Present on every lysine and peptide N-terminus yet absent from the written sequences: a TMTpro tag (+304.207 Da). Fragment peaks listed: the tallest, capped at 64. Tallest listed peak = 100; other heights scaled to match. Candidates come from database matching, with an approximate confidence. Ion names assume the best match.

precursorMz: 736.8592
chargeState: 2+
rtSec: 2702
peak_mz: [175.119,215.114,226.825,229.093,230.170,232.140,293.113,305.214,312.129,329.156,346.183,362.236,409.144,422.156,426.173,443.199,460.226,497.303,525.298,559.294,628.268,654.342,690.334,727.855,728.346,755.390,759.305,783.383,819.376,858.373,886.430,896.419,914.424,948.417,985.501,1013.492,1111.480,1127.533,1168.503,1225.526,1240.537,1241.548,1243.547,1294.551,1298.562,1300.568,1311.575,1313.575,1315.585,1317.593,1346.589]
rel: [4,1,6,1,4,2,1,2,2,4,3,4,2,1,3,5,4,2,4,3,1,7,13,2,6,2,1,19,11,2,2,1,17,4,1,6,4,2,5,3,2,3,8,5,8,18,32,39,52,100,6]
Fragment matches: 175.119 (y1), 215.114 (y2-17), 232.140 (y2), 305.214 (tag ion), 329.156 (y3-17), 346.183 (y3), 362.236 (b1), 422.156 (internal-YEE), 443.199 (y4-17), 460.226 (y4), 497.303 (a2), 525.298 (b2), 559.294 (y5), 654.342 (b3), 690.334 (y6), 727.855 (parent-18^2), 728.346 (parent-17^2), 755.390 (a4), 783.383 (b4), 819.376 (y7), 886.430 (a5), 896.419 (b5-18), 914.424 (b5), 948.417 (y8), 985.501 (a6), 1013.492 (b6), 1111.480 (y9), 1127.533 (b7)
Best candidate: GYEEMVNNGR (confidence 99%)
PTMs: only the fixed ones | Theoretical neutral mass: 1471.7050 Da | Error: -0.8 ppm | Matched intensity: 31% | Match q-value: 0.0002 | Stretches of unproven order: none

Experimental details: Cleaved with trypsin. These spectra were measured on Orbitrap Fusion Lumos.